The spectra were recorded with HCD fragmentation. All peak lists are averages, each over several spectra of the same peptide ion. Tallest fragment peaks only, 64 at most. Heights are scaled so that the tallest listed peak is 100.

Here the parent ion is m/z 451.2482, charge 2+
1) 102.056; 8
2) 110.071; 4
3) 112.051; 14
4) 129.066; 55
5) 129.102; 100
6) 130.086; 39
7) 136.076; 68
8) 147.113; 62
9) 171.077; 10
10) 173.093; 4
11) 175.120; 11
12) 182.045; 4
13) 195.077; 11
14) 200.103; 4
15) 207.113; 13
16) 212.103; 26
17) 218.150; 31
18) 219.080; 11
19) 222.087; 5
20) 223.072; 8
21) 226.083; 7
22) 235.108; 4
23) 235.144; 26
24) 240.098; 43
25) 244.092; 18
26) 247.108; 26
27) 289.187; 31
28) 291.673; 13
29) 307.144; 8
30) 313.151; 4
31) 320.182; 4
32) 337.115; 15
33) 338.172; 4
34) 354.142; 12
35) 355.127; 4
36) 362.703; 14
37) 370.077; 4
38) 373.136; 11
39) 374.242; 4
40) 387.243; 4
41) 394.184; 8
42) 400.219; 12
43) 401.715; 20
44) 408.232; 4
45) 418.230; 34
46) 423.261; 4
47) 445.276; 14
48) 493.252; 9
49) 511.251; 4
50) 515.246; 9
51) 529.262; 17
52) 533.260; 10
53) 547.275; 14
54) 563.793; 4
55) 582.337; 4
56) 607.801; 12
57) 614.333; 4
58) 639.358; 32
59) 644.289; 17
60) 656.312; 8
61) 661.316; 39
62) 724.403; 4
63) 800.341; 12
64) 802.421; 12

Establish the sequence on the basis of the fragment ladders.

In neutral form, the 2+ precursor at m/z 451.2482 has a mass of 900.482 Da.

y fragments, read from the C-terminus, starting with one water and one proton (19.018):
y1 147.113: +128.095 = K
y3 374.242: +227.129 = a mass that would fit A + R, or L/I + N, or Q + V
y4 445.276: +71.034 = A
y5 582.337: +137.061 = H
y6 639.358: +57.021 = G
y7 802.421: +163.063 = Y
Difference between MH+ and the last y ion: 99.07 = V

What the steps support is VYGHA{227.129}K; they leave the rest open.

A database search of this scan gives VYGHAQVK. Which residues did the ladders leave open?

227.129 = QV (calculated 227.127)
Its calculated mass is 900.482 Da, and the precursor gives 900.482.

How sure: near certain, 99%
Assigned peaks:
110.071 → imm(H)
129.102 → y1-H2O
130.086 → y1-NH3
136.076 → imm(Y)
147.113 → y1
235.144 → a2
291.673 → y5++
320.182 → y6++
374.242 → y3
394.184 → internal GHAQ
401.715 → y7++
445.276 → y4
582.337 → y5
639.358 → y6
656.312 → b6
802.421 → y7